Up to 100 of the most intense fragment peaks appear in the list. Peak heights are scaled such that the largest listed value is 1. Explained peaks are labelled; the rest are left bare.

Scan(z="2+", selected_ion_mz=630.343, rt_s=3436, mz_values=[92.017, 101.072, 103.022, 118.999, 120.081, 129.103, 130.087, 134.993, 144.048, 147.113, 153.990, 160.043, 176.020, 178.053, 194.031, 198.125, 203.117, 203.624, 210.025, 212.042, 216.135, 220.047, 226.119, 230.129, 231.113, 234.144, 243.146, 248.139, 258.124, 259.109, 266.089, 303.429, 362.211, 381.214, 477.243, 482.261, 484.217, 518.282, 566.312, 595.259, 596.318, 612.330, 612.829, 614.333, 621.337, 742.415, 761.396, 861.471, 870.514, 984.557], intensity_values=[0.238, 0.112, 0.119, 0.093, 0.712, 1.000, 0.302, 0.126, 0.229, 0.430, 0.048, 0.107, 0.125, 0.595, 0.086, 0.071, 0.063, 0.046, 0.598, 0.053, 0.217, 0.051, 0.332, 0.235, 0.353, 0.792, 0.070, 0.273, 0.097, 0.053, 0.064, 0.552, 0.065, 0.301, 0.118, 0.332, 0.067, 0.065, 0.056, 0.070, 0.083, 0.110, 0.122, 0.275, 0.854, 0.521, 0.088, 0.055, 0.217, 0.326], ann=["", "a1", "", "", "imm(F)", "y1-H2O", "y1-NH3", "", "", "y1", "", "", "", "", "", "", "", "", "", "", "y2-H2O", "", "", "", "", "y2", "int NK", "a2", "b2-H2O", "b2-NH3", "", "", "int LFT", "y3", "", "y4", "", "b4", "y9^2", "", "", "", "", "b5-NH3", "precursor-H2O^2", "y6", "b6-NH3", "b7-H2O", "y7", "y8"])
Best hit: QFNKLFTFSK - 99%
Matched intensity: 60%; Bond coverage: 8 of 9; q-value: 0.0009; Species: Drosophila virilis; Neutral mass: 1258.671 Da; Stretches of unproven order: L5-F6

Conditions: The origin of the sample is Drosophila virilis. The study asks how the dosage compensation complex selects X-chromosome binding sites in Drosophila virilis compared with D. melanogaster. FLAG-tagged virilis MSL2 was affinity-purified and its interacting proteins identified by label-free mass spectrometry against FLAG-only control pull-downs, with 4 biological replicates each. The sample: treatment: FLAG-only control pull-down; extract: anti-FLAG affinity purification, on-bead tryptic digest. The protein sample was treated with trypsin for digestion. Instrument: Q Exactive HF (fragmentation by HCD).